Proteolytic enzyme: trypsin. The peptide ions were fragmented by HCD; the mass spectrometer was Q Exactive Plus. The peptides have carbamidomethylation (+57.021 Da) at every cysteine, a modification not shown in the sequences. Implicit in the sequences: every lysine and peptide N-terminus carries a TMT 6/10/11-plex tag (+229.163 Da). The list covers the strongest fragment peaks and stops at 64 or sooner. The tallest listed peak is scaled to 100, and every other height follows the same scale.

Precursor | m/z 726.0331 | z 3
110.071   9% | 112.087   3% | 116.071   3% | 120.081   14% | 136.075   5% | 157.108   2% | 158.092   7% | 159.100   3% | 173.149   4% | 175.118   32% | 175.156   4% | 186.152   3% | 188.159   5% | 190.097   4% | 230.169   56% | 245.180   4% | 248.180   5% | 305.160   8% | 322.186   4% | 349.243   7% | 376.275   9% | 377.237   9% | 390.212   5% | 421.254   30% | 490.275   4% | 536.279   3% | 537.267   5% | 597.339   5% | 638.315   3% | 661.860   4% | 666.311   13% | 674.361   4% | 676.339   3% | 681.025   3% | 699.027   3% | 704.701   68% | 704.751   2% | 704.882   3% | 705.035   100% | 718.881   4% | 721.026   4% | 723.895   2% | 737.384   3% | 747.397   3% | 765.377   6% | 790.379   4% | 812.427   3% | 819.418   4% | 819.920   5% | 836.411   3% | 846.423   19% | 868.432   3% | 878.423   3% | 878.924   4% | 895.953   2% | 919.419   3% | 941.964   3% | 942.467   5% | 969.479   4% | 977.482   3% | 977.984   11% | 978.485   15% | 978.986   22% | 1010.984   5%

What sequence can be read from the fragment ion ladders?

The precursor ion at m/z 726.0331 carries charge 3+, so its neutral mass is 2175.077 Da.

y ladder, starting at 19.018 for water plus a proton, read from the C-terminus:
y1 175.118: +156.100 = R
y2 322.186: +147.068 = F
y3 421.254: +99.068 = V
y4 536.279: +115.025 = D
MH+ minus the last y ion: 1639.81 = a gap, left open

b-ion series, N-terminus onward, starting at 1.007 (a proton):
b1 377.237: +376.230 = F with the terminal +229.16
b2 537.267: +160.030 = C(+57.02)
b3 666.311: +129.044 = E
b4 765.377: +99.066 = V
b5 836.411: +71.034 = A

Across the two ladders, b 836.411 to the complement of y 536.279: 804.40 = a gap, left open

Putting the steps together: FCEVA[804.40]DVFR. This is not a full sequence.

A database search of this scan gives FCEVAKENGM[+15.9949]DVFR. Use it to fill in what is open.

- K[+229.1629]ENGM[+15.9949]: calculated 804.400, observed 804.40
The peptide's calculated mass is 2175.086 Da.

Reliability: 99%
Ion assignments:
112.087 → Imm-R-NH3
120.081 → Imm-F
157.108 → y(1)-H2O
158.092 → y(1)-NH3
175.118 → y(1)
230.169 → intact tag
305.160 → y(2)-NH3
322.186 → y(2)
349.243 → a(1)
377.237 → b(1)
421.254 → y(3)
536.279 → y(4)
537.267 → b(2)
597.339 → b(6)^2
638.315 → a(3)
661.860 → b(7)^2
666.311 → b(3)
676.339 → y(6)-CH4SO
704.701 → precursor-CH4SO^3
705.035 → precursor-CH4SO^3 iso1
718.881 → b(8)^2
737.384 → a(4)
747.397 → b(9)^2
765.377 → b(4)
790.379 → y(7)-CH4SO
836.411 → b(5)
878.423 → b(11)^2
878.924 → b(11)^2 iso1
919.419 → y(8)-CH4SO